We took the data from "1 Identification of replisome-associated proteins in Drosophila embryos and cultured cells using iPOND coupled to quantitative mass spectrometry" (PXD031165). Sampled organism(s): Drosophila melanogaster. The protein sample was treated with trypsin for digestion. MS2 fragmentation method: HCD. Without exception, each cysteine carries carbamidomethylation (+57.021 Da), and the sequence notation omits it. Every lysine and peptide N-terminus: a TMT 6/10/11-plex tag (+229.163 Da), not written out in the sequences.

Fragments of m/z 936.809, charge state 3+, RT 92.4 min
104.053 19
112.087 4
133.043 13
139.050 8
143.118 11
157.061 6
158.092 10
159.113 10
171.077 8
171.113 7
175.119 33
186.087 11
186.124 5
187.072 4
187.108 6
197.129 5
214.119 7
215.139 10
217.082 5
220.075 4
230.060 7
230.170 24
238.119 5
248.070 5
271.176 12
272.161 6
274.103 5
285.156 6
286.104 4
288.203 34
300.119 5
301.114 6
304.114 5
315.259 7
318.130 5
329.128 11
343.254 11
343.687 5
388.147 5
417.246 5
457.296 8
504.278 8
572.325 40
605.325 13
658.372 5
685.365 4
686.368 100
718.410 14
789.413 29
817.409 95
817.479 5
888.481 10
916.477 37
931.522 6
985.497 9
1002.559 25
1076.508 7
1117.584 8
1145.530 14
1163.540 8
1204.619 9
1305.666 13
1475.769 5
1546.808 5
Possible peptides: {"LNDNMVCSVAGITSDANVLTSELR": "confident, 99%"}
Modifications: only the fixed ones; Calculated monoisotopic mass: 2807.3996 Da; Explained intensity: 93%; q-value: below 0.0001; Taxon: Drosophila melanogaster
Marked peaks:
104.05,Imm-M
112.09,Imm-R-NH3
133.04,Imm-C(cam)
143.12,int VA-CO
158.09,y1-NH3+
159.11,int SV-CO
171.11,int VA
175.12,y1+
186.09,int AN
186.12,int NV-CO
187.07,int DA
187.11,int SV
197.13,int IT-H2O
214.12,int NV
215.14,int IT
217.08,int SE
220.08,int CS-CO
230.06,int CS-H2O
230.17,tag ion
248.07,int CS
271.18,y2-NH3+
272.16,int GIT
274.10,int SDA
285.16,int ANV
286.10,int TSD-H2O
288.20,y2+
300.12,int TSE-H2O
301.11,int DAN
304.11,int TSD
315.26,a1+
318.13,int TSE
343.25,b1+
388.15,int SDAN
417.25,y3+
457.30,b2+
504.28,y4+
572.33,b3+
605.33,y5+
658.37,a4+
686.37,b4+
718.41,y6+
789.41,a5+
817.41,b5+
817.48,y7+
888.48,a6+
916.48,b6+
931.52,y8+
1002.56,y9+
1076.51,b7+
1117.58,y10+
1145.53,b8-H2O+
1163.54,b8+
1204.62,y11+
1305.67,y12+
1475.77,y14+
1546.81,y15+